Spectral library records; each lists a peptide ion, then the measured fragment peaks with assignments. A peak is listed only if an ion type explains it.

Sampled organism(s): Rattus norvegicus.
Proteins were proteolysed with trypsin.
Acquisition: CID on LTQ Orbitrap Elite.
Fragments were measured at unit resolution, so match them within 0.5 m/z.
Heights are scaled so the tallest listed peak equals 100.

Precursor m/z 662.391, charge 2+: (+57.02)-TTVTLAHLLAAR
242.07 | 18 (b2-H2O+) / 317.24 | 14 (y3+) /
341.27 | 20 (b3-H2O+) / 430.37 | 24 (y4+) /
442.22 | 37 (b4-H2O+) / 460.21 | 13 (b4+) /
532.94 | 55 (y10++) / 543.29 | 33 (y5+) /
555.25 | 40 (b5-H2O+) / 626.41 | 21 (b6-H2O+) /
644.32 | 83 (b6+) / 645.14 | 40 (b6+ 13C) /
653.19 | 99 (prec-H2O++) / 680.42 | 94 (y6+) /
681.51 | 25 (y6+ 13C) / 751.48 | 100 (y7+) /
752.47 | 24 (y7+ 13C) / 781.48 | 25 (b7+) /
782.44 | 13 (b7+ 13C) / 864.55 | 44 (y8+) /
865.58 | 17 (y8+ 13C) / 894.57 | 21 (b8+) /
965.65 | 100 (y9+) / 966.61 | 39 (y9+ 13C) /
1007.66 | 22 (b9+) / 1064.72 | 51 (y10+) /
1065.79 | 31 (y10+ 13C) / 1078.54 | 18 (b10+) /
1079.67 | 10 (b10+ 13C)
ID confidence: probable, 85%